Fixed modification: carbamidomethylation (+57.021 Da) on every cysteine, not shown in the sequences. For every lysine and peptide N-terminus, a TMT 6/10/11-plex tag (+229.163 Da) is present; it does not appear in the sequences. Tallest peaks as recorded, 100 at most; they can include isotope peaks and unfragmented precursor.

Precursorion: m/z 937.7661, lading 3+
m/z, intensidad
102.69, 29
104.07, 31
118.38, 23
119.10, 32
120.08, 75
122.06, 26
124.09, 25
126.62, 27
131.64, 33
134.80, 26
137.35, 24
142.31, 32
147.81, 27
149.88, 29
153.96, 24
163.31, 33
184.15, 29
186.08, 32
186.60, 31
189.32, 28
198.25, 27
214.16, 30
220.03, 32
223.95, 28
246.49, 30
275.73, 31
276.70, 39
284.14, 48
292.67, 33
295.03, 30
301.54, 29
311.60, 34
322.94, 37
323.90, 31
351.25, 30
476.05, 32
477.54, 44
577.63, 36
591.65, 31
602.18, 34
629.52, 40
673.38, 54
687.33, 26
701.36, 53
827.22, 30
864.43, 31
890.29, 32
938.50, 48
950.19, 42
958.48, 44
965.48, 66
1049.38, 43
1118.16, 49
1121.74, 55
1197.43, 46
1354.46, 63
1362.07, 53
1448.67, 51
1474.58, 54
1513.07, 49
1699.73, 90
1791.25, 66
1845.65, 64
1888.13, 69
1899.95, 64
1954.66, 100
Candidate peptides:
#1 DIDGAYTFPWNNLENHDEEFR (tentative, 60%)
Observed mass: 2810.276 Da
Peak assignments: 1699.73: y13, 701.36: b5, 864.43: b6, 965.48: b7, 673.38: a5, 120.08: Imm-F

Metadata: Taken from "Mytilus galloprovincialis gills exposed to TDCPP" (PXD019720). The sample under study is from Mytilus galloprovincialis. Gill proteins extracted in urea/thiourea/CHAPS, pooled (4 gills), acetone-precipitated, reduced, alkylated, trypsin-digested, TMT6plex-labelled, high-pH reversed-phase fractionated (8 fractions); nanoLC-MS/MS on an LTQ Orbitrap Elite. The sample: run type: fraction series; material: gills; mixed conditions: control, solvent control (acetone) and TDCPP 10 µg/L at 7 and 28 days; extract: high pH reversed-phase peptide fraction; fraction: fraction 3. Peptides were produced with trypsin as the protease. For these measurements the instrument was LTQ Orbitrap Elite.